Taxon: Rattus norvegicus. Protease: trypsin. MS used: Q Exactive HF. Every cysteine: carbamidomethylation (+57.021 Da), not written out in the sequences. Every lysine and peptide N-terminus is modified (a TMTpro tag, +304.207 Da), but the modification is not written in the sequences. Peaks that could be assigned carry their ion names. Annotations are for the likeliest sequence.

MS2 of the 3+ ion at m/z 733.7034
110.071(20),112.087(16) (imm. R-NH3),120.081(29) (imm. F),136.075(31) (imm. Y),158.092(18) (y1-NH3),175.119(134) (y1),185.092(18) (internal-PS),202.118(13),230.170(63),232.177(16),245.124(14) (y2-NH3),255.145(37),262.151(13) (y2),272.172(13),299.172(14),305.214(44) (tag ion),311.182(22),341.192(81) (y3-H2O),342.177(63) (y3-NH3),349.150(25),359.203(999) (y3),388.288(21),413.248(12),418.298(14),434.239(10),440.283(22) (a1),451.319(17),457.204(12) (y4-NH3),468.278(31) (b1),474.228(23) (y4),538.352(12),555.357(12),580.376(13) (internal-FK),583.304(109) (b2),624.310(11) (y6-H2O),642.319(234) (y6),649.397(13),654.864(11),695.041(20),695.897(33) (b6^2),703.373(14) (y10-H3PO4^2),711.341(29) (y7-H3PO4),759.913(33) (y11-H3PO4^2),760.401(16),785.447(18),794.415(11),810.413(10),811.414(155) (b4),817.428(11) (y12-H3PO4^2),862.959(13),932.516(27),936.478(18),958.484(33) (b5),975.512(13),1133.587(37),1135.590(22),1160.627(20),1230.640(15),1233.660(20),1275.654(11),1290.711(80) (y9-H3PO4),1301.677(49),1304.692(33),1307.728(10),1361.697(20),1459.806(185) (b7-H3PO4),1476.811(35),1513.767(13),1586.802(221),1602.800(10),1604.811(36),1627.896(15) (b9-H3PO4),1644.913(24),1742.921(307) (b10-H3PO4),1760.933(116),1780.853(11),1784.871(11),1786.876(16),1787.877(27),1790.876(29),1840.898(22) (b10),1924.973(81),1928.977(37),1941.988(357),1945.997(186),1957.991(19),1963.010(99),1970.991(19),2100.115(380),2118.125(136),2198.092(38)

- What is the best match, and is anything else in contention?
  YDLDFKS[Phospho]PADPSR (prob. 99%)

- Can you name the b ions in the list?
  b1, b2, b4, b5, b6 and b10.

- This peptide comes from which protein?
  Gamma-enolase (Eno2, P07323), residues 257 to 269.

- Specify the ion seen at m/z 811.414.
  Peak at m/z 811.414, assigned b4: the first 4 residues (YDLD), charge 1+.